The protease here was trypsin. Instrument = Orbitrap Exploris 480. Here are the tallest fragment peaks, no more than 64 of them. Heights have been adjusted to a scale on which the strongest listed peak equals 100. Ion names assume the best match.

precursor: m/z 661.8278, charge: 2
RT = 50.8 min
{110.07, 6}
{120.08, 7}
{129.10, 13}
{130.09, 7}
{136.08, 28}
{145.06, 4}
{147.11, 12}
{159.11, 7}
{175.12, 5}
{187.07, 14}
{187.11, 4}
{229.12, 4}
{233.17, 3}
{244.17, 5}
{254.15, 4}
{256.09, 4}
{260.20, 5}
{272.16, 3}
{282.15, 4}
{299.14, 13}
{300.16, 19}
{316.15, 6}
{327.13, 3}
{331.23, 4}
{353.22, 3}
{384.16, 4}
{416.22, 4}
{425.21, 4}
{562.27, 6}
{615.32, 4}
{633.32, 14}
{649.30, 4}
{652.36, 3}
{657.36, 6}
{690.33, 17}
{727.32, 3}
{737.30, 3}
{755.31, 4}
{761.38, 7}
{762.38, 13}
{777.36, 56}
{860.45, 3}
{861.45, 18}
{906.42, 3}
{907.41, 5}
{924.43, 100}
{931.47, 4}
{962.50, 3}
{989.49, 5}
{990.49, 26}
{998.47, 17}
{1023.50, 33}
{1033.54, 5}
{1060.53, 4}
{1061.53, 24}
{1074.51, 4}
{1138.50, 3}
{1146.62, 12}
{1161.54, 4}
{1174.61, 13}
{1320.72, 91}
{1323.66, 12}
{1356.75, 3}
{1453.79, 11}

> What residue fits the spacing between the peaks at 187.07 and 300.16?
Difference 113.09, in line with leucine or isoleucine (L/I) (residue mass 113.08).

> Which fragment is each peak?
110.07: immonium H, 120.08: immonium F, 136.08: immonium Y, 145.06: int SG, 175.12: y1, 187.07: b2, 272.16: a3, 282.15: b3-H2O, 300.16: b3, 425.21: y3, 562.27: y4, 690.33: y6, 761.38: b8, 777.36: y7, 906.42: y8-H2O, 907.41: y8-NH3, 924.43: y8, 1023.50: y9

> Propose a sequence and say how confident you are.
1. EGLVFSGAHYSR, 0.99
Likely co-fragmented peptide: YYGYYFSHPK (2+), giving 147.11: y1, 244.17: y2, 327.13: b2, 384.16: b3, 615.32: y5, 998.47: y8, 1161.54: y9